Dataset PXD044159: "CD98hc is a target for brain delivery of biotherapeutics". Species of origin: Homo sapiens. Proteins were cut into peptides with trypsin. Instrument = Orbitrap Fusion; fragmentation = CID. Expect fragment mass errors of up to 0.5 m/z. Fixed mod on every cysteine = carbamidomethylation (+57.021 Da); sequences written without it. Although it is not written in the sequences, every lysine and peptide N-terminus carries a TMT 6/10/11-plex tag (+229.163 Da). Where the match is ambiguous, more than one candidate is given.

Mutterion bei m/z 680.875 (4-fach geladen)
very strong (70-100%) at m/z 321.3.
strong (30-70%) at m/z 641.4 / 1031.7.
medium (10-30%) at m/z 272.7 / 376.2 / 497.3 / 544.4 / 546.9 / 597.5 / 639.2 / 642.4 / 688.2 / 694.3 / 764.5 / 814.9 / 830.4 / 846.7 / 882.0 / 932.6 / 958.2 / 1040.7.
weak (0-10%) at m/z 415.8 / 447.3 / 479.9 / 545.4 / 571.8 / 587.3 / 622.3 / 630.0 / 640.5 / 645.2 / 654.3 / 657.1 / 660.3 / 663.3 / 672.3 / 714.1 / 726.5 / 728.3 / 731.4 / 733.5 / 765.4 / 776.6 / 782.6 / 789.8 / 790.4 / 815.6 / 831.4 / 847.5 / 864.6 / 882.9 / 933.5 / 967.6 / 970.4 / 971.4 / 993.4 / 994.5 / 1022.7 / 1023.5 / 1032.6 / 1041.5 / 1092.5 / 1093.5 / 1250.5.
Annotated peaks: {"376.2": "y1 +K", "447.3": "y2 +A", "544.4": "y3 +P", "272.7": "y3²⁺", "641.4": "y4 +P", "321.3": "y4²⁺", "479.9": "y7²⁺ +TSE", "571.8": "y9²⁺ +IA", "657.1": "y11²⁺ +GI", "714.1": "y12²⁺ +N", "764.5": "y13²⁺ +T", "814.9": "y14²⁺ +T", "864.6": "y15²⁺ +V", "660.3": "b4", "731.4": "b5 +A", "830.4": "b6 +V", "993.4": "b7 +Y", "497.3": "b7²⁺", "1092.5": "b8 +V", "546.9": "b8²⁺", "597.5": "b9²⁺ +T", "733.5": "b12²⁺ +TNG", "789.8": "b13²⁺ +I", "846.7": "b14²⁺ +I", "882.0": "b15²⁺ +A", "932.6": "b16²⁺ +T", "1040.7": "b18²⁺ +SE", "642.4": "y4+i", "831.4": "b6+i", "994.5": "b7+i", "1093.5": "b8+i"}
Leading candidate: SDIDAVYVTTNGIIATSEPPAK (99%)
Monoisotopic mass: 2719.4686 Da; Protein: Nidogen-1 (NID1, P14543); Organism: Homo sapiens; Neutral mass: 2719.471 Da